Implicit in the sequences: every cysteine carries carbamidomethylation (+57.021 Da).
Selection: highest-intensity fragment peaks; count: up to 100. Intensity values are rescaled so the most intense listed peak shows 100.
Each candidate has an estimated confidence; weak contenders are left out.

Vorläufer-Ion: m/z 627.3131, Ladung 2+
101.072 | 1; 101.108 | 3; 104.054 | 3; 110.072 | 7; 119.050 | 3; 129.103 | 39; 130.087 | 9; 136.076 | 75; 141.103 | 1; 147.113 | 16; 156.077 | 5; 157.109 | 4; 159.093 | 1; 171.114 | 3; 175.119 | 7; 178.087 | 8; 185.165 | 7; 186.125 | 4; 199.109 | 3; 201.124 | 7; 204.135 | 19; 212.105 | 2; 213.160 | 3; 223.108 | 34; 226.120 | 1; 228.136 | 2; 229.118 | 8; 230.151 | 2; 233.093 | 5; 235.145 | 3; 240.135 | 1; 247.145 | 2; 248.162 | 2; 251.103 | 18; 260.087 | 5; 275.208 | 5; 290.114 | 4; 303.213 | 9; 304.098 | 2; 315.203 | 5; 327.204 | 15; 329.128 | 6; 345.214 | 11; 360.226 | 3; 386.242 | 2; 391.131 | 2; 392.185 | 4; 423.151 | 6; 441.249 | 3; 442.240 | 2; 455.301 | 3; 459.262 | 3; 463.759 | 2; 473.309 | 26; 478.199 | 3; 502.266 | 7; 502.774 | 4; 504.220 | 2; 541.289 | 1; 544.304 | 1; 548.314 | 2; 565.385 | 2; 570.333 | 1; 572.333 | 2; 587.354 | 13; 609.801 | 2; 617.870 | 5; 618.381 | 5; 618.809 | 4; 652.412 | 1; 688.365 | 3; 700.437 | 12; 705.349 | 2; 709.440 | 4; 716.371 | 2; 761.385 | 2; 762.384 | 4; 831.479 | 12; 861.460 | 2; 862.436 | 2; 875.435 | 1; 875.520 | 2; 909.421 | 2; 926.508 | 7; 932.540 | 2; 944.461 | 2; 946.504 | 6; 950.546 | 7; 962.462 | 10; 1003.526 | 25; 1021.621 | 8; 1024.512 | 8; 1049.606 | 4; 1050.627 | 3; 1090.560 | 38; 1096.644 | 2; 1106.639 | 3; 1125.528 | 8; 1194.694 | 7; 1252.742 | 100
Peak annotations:
y1: 147.113
y2: 275.208
y4: 473.309
y5: 587.354
y6: 700.437
y7: 831.479
y8: 946.504
y9: 1003.526
y9++: 502.266
y10: 1090.560
b2: 251.103
b4: 423.151
y1-H2O: 129.103
y1-NH3: 130.087
y4-H2O: 455.301
b2-H2O: 233.093
b3-H2O: 290.114
a2: 223.108
PT-CO internal: 171.114
PT internal: 199.109
NP internal: 212.105
LN internal: 228.136
TK internal: 230.151
SGD internal: 260.087
GDM internal: 304.098
PTK internal: 327.204
SGDM internal: 391.131
NPTK internal: 441.249
imm. K: 101.108
imm. M: 104.054
imm. Y: 136.076
Suggested sequence: YSGDMLNPTKK, 0.99
Mods: none
Explained intensity: 51%
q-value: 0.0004
Organism: Sordaria macrospora
Residues whose order the peaks leave open: P8-T9

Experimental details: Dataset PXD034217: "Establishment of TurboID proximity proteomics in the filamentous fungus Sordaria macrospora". The sample analysed here came from Sordaria macrospora. Experimental condition: material: mycelium; medium: Sordaria Westergaard's medium with 50 nM biotin and 40 mg/L arginine; time: 4 days growth; treatment: biotin boost 10 µM, 30 min; extract: biotin affinity purification (Strep-Tactin). Peptides were produced with trypsin as the protease. The mass spectrometer used for acquisition was Q Exactive HF. Fragment peaks have been charge-reduced to 1+ wherever their charge could be determined.